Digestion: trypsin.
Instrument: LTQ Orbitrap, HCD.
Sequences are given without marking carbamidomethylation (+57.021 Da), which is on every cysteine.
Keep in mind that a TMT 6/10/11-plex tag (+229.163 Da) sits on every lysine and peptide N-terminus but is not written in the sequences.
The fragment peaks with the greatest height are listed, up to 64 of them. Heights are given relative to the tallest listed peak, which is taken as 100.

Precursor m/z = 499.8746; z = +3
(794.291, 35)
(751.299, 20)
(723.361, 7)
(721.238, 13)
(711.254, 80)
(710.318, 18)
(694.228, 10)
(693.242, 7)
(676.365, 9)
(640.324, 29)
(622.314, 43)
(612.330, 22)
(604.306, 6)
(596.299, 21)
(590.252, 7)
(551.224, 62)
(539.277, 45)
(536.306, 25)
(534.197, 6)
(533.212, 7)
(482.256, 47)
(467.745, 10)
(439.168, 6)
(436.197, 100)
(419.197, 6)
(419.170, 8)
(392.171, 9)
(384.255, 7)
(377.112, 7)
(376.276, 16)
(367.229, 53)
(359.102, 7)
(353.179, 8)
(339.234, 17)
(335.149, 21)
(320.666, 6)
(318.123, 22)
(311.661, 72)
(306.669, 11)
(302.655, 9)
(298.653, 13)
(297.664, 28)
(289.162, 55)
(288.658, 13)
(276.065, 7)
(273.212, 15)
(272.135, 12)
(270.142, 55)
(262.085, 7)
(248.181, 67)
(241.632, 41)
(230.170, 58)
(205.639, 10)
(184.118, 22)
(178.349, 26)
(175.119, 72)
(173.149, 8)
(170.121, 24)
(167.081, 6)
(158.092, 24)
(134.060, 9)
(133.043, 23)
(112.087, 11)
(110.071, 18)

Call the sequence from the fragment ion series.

The precursor appears at m/z 499.8746 with charge 3+; its neutral mass is 1496.602 Da.

y series, C-terminal residue first, counted from water plus a proton (19.018):
y1 175.119: +156.101 = R
y2 335.149: +160.030 = C(+57.02)
y3 436.197: +101.048 = T
y4 551.224: +115.027 = D
y5 711.254: +160.030 = C(+57.02)
Beyond the last y ion, up to the whole peptide (MH+): 786.36 = a stretch that the mass alone does not identify

b ladder, read from the N-terminal end, beginning with a proton (1.007):
b1 367.229: +366.222 = H with the terminal +229.16
b2 482.256: +115.027 = D
b3 539.277: +57.021 = G
b4 640.324: +101.047 = T

Given the precursor mass, the b ion at 640.324 and the y ion at 711.254 break bonds that are 147.04 apart: M(+15.99)

We match the spectrum to HDGTM(ox)CDTCR, calculated mass 1496.601 Da.

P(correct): 0.99
Peaks accounted for: y_3 436.197, y_5 711.254, b_4-H2O(2+) 311.661, y_1 175.119, y_4 551.224, whole tag 230.170, b_3(2+) 270.142, b_1 367.229, b_2 482.256, b_3 539.277, b_4-H2O 622.314, b_2(2+) 241.632, y_6-CH4SO 794.291, b_4 640.324, y_1-NH3 158.092, C(cam) immonium 133.043, b_1(2+) 184.118, a_4 612.330, y_2-NH3 318.123, y_2 335.149, H immonium 110.071, a_1 339.234, R-NH3 immonium 112.087, y_5-NH3 694.228, y_3-NH3 419.170, y_5-H2O 693.242, y_4-H2O 533.212, int. CD 276.065, int. CDT-H2O 359.102, b_5-CH4SO 723.361, int. CDT 377.112, int. TC 262.085, y_4-NH3 534.197, b_4(2+) 320.666